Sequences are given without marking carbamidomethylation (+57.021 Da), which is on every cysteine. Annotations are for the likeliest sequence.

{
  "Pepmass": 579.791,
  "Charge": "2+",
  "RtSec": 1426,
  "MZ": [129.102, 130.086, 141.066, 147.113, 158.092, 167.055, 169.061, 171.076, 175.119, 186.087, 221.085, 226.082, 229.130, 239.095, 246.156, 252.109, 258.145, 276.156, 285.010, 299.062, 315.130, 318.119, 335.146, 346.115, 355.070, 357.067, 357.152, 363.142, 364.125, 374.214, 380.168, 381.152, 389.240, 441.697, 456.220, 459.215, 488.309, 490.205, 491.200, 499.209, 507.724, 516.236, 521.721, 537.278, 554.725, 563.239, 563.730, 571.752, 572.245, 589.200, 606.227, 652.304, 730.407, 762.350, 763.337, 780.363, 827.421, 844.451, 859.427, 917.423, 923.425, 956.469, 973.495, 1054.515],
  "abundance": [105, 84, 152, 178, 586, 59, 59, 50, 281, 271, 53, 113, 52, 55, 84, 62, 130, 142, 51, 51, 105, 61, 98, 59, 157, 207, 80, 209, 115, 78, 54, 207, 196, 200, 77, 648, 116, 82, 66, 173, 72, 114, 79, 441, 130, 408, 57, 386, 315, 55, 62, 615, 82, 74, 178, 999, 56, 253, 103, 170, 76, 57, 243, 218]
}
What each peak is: 147.11 (y1 +K); 276.16 (y2 +E); 389.24 (y3 +I); 488.31 (y4 +V); 730.41 (y6 +NQ); 844.45 (y7 +N); 973.50 (y8 +E); 186.09 (b2 +NA); 315.13 (b3 +E); 129.10 (y1-H2O); 130.09 (y1-NH3); 258.15 (y2-H2O); 827.42 (y7-NH3); 956.47 (y8-NH3); 169.06 (b2-NH3); 158.09 (a2); 357.15 (int(NNQ)); 456.22 (int(NNQV))
ID: NAENNQVIEK
Confidence in the match: secure
Theoretical neutral mass: 1157.5677 Da
Cleavages seen: 7 of 9
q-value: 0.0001
From protein: Golgi apparatus membrane protein TVP23 homolog (EHI_148020, C4LSX2)
Protein positions: 18-27
Residues whose order the peaks leave open: N1-A2, N5-Q6

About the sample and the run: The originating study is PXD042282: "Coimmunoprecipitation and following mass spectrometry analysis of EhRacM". The sample is from Entamoeba histolytica HM-1:IMSS. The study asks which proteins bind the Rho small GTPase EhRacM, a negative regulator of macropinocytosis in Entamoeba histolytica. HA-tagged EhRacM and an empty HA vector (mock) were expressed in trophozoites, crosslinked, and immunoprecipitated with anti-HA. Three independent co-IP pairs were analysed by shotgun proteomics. Sample conditions: strain: HM-1:IMSS; material: trophozoites; genotype: empty vector (pEhEx-HA mock); treatment: DSP crosslinking; medium: BIS medium; extract: anti-HA co-immunoprecipitation eluate. Proteolytic enzyme: trypsin. The mass spectrometer used for acquisition was Orbitrap Fusion Lumos.